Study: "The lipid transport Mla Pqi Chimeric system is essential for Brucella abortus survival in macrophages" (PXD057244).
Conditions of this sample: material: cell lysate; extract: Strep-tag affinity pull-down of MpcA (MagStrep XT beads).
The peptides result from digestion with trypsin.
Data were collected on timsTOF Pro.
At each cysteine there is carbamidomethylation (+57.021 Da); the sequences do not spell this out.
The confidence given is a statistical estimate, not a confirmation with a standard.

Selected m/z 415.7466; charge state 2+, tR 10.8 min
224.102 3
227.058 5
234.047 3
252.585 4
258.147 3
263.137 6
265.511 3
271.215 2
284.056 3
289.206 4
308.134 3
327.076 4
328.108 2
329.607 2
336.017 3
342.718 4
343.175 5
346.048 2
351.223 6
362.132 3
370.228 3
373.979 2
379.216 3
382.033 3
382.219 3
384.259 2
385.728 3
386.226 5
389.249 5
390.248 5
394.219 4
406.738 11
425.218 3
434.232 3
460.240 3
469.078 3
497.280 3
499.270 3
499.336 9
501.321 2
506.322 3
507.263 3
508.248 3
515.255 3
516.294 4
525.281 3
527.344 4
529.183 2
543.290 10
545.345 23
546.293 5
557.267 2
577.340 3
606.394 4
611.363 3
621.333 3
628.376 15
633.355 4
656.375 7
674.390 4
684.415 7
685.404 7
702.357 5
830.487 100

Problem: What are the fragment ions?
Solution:
  830.487 prec
  545.345 y5
  628.376 a6
  406.738 prec-H2O^2
  543.290 b5
  656.375 b6
  684.415 y6-NH3
  351.223 y6^2
  343.175 b3
  389.249 y3
  425.218 b4-NH3
  258.147 int. GVT
  525.281 b5-H2O

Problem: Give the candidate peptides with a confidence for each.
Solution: ERGVTLR
How sure: 0.95

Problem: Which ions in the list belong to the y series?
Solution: y3, y5 and y6.

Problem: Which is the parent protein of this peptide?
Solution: Glutamate dehydrogenase (BruAb1_0222, Q57FF3), residues 389 to 395.

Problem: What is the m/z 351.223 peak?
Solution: The identity of the m/z 351.223 peak is y6^2: the last 6 residues (RGVTLR), charge 2+.

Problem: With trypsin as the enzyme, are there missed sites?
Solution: Missed sites: 1, after R2.